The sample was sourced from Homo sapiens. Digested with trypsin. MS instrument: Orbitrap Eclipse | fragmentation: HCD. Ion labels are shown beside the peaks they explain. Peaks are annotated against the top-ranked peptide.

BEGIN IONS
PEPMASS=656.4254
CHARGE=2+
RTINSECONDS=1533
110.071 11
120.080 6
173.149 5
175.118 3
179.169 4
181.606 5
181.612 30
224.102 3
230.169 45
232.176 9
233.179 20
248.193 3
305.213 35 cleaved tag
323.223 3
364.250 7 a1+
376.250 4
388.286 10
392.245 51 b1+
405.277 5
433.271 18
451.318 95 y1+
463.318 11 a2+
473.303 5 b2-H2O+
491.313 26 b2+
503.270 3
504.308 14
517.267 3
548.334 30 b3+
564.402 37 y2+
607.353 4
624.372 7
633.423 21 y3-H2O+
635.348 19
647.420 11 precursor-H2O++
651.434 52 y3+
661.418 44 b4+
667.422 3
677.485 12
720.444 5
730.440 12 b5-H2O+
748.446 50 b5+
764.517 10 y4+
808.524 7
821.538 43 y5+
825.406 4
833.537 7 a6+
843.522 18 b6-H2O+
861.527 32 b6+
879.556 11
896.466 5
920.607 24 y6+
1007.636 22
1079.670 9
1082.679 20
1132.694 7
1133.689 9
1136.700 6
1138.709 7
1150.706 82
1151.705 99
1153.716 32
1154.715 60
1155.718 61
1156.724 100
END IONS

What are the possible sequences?
[TMTpro]-SVGLSIK[TMTpro]
Probability: 99%
Next best: none in contention